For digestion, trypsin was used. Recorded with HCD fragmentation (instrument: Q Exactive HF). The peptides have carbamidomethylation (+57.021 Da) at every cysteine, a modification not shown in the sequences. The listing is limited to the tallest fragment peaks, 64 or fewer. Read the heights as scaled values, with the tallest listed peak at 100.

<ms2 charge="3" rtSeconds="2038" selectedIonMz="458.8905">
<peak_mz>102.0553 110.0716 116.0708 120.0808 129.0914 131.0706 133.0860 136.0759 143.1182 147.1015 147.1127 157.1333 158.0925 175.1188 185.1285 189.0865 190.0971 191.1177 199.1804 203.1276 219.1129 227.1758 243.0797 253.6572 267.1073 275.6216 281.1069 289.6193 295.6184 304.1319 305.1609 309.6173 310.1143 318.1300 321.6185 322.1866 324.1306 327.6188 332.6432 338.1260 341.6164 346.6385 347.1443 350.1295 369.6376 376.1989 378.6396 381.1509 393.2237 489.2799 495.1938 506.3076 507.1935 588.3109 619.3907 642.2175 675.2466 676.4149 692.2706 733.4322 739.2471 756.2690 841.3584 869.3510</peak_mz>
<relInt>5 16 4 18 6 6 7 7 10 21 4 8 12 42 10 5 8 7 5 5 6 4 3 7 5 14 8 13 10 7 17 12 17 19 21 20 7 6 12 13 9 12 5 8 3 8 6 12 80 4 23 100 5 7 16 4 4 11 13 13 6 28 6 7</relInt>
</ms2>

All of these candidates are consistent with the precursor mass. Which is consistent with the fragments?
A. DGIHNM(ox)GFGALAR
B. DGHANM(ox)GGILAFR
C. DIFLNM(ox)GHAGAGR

DGHANM(ox)GGILAFR (B). Matching b and y ions: 1 for A, 16 for B and 2 for C.

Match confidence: 0.99
Fragment matches: 110.07 Imm-H, 120.08 Imm-F, 157.13 internal LA-28, 158.09 y1-17, 175.12 y1, 185.13 internal LA, 191.12 internal AF-28, 199.18 internal IL-28, 219.11 internal AF, 227.18 internal IL, 253.66 y4^2, 305.16 y2-17, 310.11 b3, 321.62 b6^2, 322.19 y2, 341.62 b7-17^2, 350.13 b7^2, 369.64 b8-18^2, 376.20 y3-17, 378.64 b8^2, 381.15 b4, 393.22 y3, 489.28 y4-17, 495.19 b5, 506.31 y4, 619.39 y5, 676.41 y6, 692.27 b8-64, 733.43 y7, 739.25 b8-17, 756.27 b8, 841.36 a9, 869.35 b9